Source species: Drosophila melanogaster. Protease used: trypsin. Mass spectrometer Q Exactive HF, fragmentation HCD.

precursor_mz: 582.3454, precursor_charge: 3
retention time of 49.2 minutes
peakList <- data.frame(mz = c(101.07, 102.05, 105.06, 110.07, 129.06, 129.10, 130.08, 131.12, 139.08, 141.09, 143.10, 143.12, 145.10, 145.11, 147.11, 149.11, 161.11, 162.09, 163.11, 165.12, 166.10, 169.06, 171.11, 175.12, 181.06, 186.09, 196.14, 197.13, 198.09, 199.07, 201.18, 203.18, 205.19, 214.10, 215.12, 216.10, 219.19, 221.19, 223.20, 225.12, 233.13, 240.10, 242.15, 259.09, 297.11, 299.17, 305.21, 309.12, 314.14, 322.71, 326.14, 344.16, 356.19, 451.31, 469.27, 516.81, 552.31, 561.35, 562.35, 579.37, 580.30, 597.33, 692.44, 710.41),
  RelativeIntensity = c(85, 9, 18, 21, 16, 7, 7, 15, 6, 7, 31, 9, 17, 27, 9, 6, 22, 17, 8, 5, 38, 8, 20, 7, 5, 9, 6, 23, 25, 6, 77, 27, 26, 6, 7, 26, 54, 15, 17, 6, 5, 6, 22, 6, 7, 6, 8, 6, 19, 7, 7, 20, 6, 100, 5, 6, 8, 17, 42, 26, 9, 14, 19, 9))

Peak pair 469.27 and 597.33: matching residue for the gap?
Observed 128.06, residue mass 128.06, matched to glutamine (Q).

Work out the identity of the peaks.
451.31 -> y_1, 101.07 -> Q immonium, 562.35 -> y_2-NH3, 579.37 -> y_2, 171.11 -> b_2, 692.44 -> y_3, 314.14 -> internal-GQQ, 561.35 -> y_2-H2O, 597.33 -> b_6, 580.30 -> b_6-NH3, 710.41 -> b_7, 143.12 -> a_2, 305.21 -> whole tag, 356.19 -> internal-GLGQ, 299.17 -> internal-LGQ, 469.27 -> b_5

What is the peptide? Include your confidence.
LGLGQQIQSQLQK[iTRAQ8plex]
Confidence in the match: 0.99

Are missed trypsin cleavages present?
Missed sites: 0.

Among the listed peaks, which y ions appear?
y1, y2 and y3.

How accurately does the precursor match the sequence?
Against the calculated m/z of 582.3456, the error is -0.4 ppm.

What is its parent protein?
Accessory gland protein Acp36DE (Acp36DE, Q9V3R1), residues 366 to 378.